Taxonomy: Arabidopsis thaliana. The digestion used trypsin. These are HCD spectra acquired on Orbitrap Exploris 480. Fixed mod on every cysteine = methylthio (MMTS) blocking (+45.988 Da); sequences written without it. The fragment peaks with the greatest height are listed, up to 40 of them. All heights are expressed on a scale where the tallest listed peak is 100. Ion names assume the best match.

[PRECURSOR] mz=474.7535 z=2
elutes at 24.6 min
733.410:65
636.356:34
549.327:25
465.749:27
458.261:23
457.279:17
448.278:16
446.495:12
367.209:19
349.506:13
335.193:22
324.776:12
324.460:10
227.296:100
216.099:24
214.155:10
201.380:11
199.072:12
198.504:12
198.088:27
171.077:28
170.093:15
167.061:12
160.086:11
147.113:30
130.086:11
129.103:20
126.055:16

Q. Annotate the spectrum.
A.
y(1)	147.113
y(3)	335.193
y(4)	448.278
y(5)	549.327
y(6)	636.356
y(7)	733.410
y(7)^2	367.209
b(2)	216.099
y(1)-H2O	129.103
y(1)-NH3	130.086
b(2)-H2O	198.088
b(2)-NH3	199.072
parent-H2O^2	465.749

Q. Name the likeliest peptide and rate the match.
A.
1) QSPSTISTK (99%)

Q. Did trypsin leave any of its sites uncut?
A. Zero.

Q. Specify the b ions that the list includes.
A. b2.